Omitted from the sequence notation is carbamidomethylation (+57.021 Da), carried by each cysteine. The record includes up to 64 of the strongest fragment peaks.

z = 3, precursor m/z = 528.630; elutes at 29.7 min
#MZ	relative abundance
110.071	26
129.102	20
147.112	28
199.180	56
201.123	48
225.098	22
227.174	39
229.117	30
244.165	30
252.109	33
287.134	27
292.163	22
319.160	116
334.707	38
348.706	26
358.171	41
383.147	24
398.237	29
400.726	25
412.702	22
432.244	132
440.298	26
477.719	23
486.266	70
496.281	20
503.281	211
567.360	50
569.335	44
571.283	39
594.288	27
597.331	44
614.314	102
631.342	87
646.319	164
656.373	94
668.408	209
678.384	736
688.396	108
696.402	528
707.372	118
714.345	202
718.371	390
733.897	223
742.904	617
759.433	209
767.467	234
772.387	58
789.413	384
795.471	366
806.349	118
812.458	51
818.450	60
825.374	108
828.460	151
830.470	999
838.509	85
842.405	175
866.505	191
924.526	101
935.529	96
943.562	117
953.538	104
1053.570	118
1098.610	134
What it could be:
- VETRPIVASQAIGDK	0.99
Explained intensity: 58%
Observed mass: 1582.868 Da
Interpreted peaks: 129.10 (y1-H2O), 147.11 (y1), 201.12 (a2), 229.12 (b2), 287.13 (int. ASQ), 292.16 (b5²⁺), 319.16 (y3), 348.71 (b6²⁺), 358.17 (int. ASQA), 398.24 (b7²⁺), 432.24 (y4), 486.27 (b4), 503.28 (y5), 614.31 (y6-NH3), 631.34 (y6), 668.41 (a6), 678.38 (y13²⁺), 696.40 (b6), 718.37 (y7), 733.90 (y14-H2O²⁺), 742.90 (y14²⁺), 772.39 (y8-NH3), 789.41 (y8), 795.47 (b7), 838.51 (a8), 866.51 (b8), 935.53 (b9-H2O), 953.54 (b9), 1098.61 (y11)

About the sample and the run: Peptides were produced with trypsin as the protease. The instrument in this experiment was Q Exactive.